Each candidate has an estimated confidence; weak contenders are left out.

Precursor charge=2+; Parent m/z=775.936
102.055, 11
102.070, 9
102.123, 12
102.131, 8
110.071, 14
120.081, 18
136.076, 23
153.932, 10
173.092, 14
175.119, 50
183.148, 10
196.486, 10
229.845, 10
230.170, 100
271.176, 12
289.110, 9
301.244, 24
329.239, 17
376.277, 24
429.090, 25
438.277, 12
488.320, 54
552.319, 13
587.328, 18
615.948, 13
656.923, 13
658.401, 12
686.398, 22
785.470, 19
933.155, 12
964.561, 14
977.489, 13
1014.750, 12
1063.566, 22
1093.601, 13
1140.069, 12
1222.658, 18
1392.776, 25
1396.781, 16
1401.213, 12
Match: [+229.1629]-VEEVVYDLSIR
Estimated confidence: 99%
PTMs: a TMT 6/10/11-plex tag on the N-terminus; Share of listed intensity explained: 57%; Backbone bonds with an ion: 7 of 10; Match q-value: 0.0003; Observed mass: 1549.857 Da; Residues the ladder does not order: Y6-D7, L8-I10
Marked peaks: 102.055 is immonium E, 136.076 is immonium Y, 175.119 is y1+, 230.170 is intact tag, 271.176 is y2-NH3+, 301.244 is a1+, 329.239 is b1+, 488.320 is y4+, 587.328 is b3+, 658.401 is a4+, 686.398 is b4+, 785.470 is b5+, 964.561 is y8+, 1063.566 is b7+, 1093.601 is y9+, 1222.658 is y10+

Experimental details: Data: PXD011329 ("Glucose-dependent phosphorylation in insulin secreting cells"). The sample was prepared from Rattus norvegicus. Conditions of this sample: strain: INS-1E; material: cell lysate; medium: Krebs-Ringer bicarbonate HEPES buffer; multiplexed conditions: high glucose 16.7 mM and low glucose 2.5 mM at 5, 30 and 60 min. Digestion enzyme: trypsin. The mass spectrometer was LTQ Orbitrap Elite.